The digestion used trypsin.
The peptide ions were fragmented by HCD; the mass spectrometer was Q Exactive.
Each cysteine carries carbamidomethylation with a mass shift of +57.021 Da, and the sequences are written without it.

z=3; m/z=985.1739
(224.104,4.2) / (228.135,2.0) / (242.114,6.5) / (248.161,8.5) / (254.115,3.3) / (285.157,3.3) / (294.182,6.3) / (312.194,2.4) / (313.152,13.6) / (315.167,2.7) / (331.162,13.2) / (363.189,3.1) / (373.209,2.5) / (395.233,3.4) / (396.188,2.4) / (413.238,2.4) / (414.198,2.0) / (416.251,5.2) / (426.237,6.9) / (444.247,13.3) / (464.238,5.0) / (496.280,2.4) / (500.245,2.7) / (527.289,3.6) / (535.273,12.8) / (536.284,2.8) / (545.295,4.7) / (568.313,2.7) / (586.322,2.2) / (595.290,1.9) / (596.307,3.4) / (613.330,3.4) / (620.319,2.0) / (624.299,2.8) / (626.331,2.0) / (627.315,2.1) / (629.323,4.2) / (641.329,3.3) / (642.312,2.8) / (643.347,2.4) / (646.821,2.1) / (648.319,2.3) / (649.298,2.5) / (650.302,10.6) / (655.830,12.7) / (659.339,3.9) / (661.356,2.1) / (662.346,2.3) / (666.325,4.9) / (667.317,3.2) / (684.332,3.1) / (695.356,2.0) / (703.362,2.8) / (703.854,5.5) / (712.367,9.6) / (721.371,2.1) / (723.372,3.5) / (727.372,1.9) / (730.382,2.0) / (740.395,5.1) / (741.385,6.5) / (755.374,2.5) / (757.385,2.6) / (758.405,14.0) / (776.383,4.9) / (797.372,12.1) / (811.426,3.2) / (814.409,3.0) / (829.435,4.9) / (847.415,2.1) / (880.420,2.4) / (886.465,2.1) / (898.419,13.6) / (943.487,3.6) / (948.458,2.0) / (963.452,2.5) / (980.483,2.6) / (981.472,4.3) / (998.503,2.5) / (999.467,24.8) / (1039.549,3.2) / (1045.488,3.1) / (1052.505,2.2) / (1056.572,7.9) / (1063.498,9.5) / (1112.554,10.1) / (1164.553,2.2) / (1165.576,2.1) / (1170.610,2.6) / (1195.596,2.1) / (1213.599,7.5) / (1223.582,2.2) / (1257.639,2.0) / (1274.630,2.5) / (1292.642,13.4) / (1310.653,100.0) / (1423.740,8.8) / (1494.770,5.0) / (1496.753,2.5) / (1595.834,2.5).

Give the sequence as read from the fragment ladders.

With m/z 985.1739 and charge 3+, the precursor has a neutral mass of 2952.500 Da.

y ladder, read from the C-terminal end, beginning with water plus a proton (19.018):
y2 248.161: +229.143 = a gap that may be K + T (this step gives no order)
y3 363.189: +115.028 = D
y4 464.238: +101.049 = T
y5 535.273: +71.035 = A
y6 650.302: +115.029 = D
y7 797.372: +147.070 = F
y8 898.419: +101.047 = T
y9 999.467: +101.048 = T
y10 1112.554: +113.087 = L/I
y11 1213.599: +101.045 = T
y12 1310.653: +97.054 = P
y13 1423.740: +113.087 = L/I
y14 1494.770: +71.030 = A
y15 1595.834: +101.064 = T
What is left from the last y ion to MH+: 1357.67 = a gap (residues unknown)

Start at 1.007 (a proton) and follow the b series from the N-terminus:
b? 331.162: +330.155 = a gap (residues unknown)
b? 444.247: +113.085 = L/I
b? 545.295: +101.048 = T
b? 659.339: +114.044 = N
b? 758.405: +99.066 = V
b? 943.487: +185.082 = a gap that may be A + N, or G + Q (this step gives no order)
b? 1056.572: +113.085 = L/I
b? 1170.610: +114.038 = N
b? 1257.639: +87.029 = S

From b 1257.639, y 1595.834 and the neutral mass: 101.04 = T

Combined: {330.155}LTNV{185.082}LNSTTALPTLTTFDATD{229.143}. These steps give only the mass of each gap. I and L are not distinguished.

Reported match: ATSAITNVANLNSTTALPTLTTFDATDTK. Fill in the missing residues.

ATSA accounts for the 330.155 gap (calc. 330.154).
AN accounts for the 185.082 gap (calc. 185.080).
TK accounts for the 229.143 gap (calc. 229.143).
Peptide mass: 2952.493 Da (calculated).

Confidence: firm
Ion assignments: internal NL 228.135; b3-18 242.114; y2 248.161; internal NVA 285.157; internal LPT-18 294.182; internal LPT 312.194; b4-18 313.152; internal TNV 315.167; b4 331.162; y3 363.189; internal TSAI 373.209; internal PTLT 413.238; a5 416.251; b5-18 426.237; b5 444.247; y4 464.238; b6-18 527.289; y5 535.273; b6 545.295; b7-18 641.329; b7-17 642.312; y12-18^2+ 646.821; y6 650.302; y12^2+ 655.830; b7 659.339; internal PTLTTF 661.356; y13-18^2+ 703.362; y13-17^2+ 703.854; y13^2+ 712.367; b8-18 740.395; b8-17 741.385; b8 758.405; y7 797.372; y8 898.419; b10 943.487; y9 999.467; b11-17 1039.549; b11 1056.572; y10 1112.554; b12 1170.610; y11-18 1195.596; y11 1213.599; b13 1257.639; y12-18 1292.642; y12 1310.653; y13 1423.740; y14 1494.770; y15 1595.834